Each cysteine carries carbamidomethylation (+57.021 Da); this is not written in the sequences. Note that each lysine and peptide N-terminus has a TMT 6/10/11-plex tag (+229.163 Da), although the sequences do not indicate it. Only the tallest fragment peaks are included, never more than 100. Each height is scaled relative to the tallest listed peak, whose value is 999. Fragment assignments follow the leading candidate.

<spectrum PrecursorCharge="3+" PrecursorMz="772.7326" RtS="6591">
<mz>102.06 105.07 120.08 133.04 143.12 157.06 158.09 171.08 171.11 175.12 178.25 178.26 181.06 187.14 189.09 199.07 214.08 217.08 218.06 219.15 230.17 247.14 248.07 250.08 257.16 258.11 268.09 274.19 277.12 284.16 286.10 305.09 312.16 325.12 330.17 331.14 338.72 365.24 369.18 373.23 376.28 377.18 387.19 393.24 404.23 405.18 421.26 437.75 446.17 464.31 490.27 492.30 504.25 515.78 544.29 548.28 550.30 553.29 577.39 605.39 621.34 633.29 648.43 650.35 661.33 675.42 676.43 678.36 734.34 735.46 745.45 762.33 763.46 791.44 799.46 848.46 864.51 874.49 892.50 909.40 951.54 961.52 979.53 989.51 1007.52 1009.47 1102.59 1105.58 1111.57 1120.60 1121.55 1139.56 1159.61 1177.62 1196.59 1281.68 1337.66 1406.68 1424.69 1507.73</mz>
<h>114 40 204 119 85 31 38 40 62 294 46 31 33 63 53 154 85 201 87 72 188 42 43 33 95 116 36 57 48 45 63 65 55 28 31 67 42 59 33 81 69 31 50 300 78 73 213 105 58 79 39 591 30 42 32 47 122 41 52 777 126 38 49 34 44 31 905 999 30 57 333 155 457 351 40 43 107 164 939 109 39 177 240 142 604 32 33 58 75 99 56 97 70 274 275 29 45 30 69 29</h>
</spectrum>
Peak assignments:
- y6, 678.36
- b6, 892.50
- b4, 676.43
- b3, 605.39
- y9, 1007.52
- b2, 492.30
- b5, 763.46
- y7, 791.44
- b5-H2O, 745.45
- b1, 393.24
- y1, 175.12
- b9, 1196.59
- y11, 1177.62
- b7, 979.53
- y3, 421.26
- imm F, 120.08
- int. SE, 217.08
- intact tag, 230.17
- b7-H2O, 961.52
- b6-H2O, 874.49
- int. SE-H2O, 199.07
- y9-H2O, 989.51
- y5, 621.34
- y4, 550.30
- imm C(cam), 133.04
- int. GAE, 258.11
- imm E, 102.06
- a6, 864.51
- y10, 1120.60
- b8, 1139.56
- y2-NH3, 257.16
- int. CG, 218.06
- int. GL-CO, 143.12
- a2, 464.31
- y3-NH3, 404.23
- a8, 1111.57
- int. GAEF, 405.18
- int. FV-CO, 219.15
- y11-H2O, 1159.61
- b11, 1424.69
- int. CGL, 331.14
- int. SCG, 305.09
- int. GL, 171.11
- a1, 365.24
- int. CGLD, 446.17
- y2, 274.19
- a5, 735.46
- b8-H2O, 1121.55
- int. LDT-H2O, 312.16
- int. SE-CO, 189.09
- a3, 577.39
- int. GLDT, 387.19
- a4, 648.43
- int. EF, 277.12
- y12, 1337.66
- y6-NH3, 661.33
- int. SC, 248.07
- int. FV, 247.14
- a7, 951.54
- y1-NH3, 158.09
- y10-H2O, 1102.59
- int. LDT, 330.17
- b11-H2O, 1406.68
- b12-H2O, 1507.73
Leading candidate: YVLASESCGLDTIGAEFVR (very strong)
Explained intensity: 87%; Bond coverage: 18 of 18; Source protein: Amidophosphoribosyltransferase (purF, B8FP02); Location: 203-221; Protein's organism: Desulfitobacterium hafniense; Measured neutral mass: 2315.176 Da; Order taken from the database: none

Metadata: This one is from Desulfitobacterium hafniense DCB-2. The enzyme used for digestion was trypsin. Measured on Orbitrap Fusion Lumos (HCD).